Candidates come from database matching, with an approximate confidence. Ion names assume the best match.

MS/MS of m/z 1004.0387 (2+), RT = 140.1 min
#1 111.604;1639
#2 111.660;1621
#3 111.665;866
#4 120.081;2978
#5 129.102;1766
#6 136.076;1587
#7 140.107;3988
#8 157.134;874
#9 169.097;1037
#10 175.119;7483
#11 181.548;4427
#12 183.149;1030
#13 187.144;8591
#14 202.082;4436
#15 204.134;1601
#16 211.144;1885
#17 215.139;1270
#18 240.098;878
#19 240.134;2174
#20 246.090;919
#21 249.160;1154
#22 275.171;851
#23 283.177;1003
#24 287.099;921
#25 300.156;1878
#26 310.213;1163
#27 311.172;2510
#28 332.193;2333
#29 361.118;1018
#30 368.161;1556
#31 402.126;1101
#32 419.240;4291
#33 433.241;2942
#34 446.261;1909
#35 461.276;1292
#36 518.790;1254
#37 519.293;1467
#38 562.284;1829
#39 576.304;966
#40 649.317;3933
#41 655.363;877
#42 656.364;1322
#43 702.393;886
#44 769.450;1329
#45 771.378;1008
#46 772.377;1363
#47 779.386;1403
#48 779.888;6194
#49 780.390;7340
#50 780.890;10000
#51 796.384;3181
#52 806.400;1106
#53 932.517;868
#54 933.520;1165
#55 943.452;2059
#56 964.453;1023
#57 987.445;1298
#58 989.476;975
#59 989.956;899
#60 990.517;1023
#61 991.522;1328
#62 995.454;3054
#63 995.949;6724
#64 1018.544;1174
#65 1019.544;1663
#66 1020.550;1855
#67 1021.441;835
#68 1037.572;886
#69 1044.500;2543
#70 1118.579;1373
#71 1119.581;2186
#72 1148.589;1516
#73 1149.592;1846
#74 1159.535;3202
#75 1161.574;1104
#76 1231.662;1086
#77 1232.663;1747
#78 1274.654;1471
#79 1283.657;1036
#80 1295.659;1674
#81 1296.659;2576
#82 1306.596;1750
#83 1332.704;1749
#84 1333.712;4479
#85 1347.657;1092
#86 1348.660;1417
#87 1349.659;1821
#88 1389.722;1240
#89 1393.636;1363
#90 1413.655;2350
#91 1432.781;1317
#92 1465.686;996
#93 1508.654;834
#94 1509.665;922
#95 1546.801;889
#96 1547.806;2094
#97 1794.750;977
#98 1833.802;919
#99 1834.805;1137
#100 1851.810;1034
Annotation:
ion	m/z
Imm-F	120.081
Imm-Y	136.076
y1+	175.119
a2+	249.160
y3+	419.240
b3+	461.276
b4+	576.304
b10-H2O++	656.364
y6+	806.400
y7+	990.517
y8+	1118.579
y9+	1231.662
y10+	1332.704
y12+	1546.801
Shortlist:
1. YLK[Propionyl]DVTLQK[Propionyl]QC[Carbamidomethyl]VPFR | about even

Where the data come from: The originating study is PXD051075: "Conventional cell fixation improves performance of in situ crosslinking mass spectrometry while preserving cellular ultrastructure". Species in the dataset: Escherichia coli and Homo sapiens. Protease for the digest: trypsin. Precursors were fragmented using HCD; instrument: Orbitrap Eclipse.